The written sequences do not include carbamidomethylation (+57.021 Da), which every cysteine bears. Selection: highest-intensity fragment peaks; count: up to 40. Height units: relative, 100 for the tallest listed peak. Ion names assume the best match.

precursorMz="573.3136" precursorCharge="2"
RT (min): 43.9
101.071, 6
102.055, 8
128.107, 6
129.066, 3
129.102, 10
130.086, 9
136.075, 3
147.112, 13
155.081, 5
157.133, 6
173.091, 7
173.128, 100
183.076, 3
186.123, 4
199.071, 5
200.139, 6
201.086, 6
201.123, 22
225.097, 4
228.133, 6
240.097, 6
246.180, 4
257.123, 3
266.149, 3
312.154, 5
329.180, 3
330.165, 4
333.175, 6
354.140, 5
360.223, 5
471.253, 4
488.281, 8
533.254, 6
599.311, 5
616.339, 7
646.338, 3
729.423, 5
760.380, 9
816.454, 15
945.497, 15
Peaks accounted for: imm(Q) = 101.071, imm(E) = 102.055, y1-H2O = 129.102, y1-NH3 = 130.086, y1 = 147.112, a2 = 173.128, b2 = 201.123, y2 = 246.180, int QQ = 257.123, b3-H2O = 312.154, int SLQ = 329.180, b3 = 330.165, y3 = 360.223, y4-NH3 = 471.253, y4 = 488.281, y5-NH3 = 599.311, y5 = 616.339, y6 = 729.423, y7 = 816.454, y8 = 945.497
Peptide: SLESLQQNVK
Probability: 0.99
Monoisotopic mass: 1144.6088 Da
Organism: Brugia malayi
Further peaks fit a co-eluting peptide: EAAINIAEGEK, 2+, precursor 572.80. Ions: b2 = 201.086, y3 = 333.175, y5 = 533.254, y6 = 646.338, y7 = 760.380

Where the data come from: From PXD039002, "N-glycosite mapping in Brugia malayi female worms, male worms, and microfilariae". Sample: Brugia malayi. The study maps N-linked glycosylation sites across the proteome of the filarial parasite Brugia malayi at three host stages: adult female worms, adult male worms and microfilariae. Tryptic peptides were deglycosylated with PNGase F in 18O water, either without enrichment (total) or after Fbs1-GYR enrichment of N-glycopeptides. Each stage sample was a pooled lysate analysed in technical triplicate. Sample conditions: material: microfilariae; time: microfilariae; treatment: PNGase F deglycosylation in 18O water; extract: total tryptic peptides (no enrichment). Digested with trypsin. These are HCD spectra acquired on Q Exactive.